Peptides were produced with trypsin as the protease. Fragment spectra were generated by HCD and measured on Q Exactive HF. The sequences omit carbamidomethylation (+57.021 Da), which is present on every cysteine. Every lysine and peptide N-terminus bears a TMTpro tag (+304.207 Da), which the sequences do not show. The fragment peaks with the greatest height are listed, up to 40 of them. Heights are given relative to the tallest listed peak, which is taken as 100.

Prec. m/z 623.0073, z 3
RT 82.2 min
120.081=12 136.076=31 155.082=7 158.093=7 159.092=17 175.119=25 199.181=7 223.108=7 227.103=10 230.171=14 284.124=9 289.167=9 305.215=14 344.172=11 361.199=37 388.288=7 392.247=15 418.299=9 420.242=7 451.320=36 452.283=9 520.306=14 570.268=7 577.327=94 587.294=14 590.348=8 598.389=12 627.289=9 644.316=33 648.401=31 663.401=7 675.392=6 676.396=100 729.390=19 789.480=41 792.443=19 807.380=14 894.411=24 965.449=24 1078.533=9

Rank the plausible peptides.
SQGVILASYGPEWR [almost certain, 99%]

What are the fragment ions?
136.08: imm. Y, 155.08: int(GP), 158.09: y1-NH3, 159.09: imm. W, 175.12: y1, 227.10: int(PE), 284.12: int(GPE), 305.22: whole tag, 344.17: y2-NH3, 361.20: y2, 392.25: b1, 520.31: b2, 570.27: y4-NH3, 577.33: b3, 587.29: y4, 627.29: y5-NH3, 644.32: y5, 648.40: a4, 676.40: b4, 789.48: b5, 807.38: y6, 894.41: y7, 965.45: y8, 1078.53: y9

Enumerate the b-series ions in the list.
b1, b2, b3, b4 and b5.

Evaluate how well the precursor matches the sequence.
Calculated m/z 623.0060 implies an error of +2.2 ppm.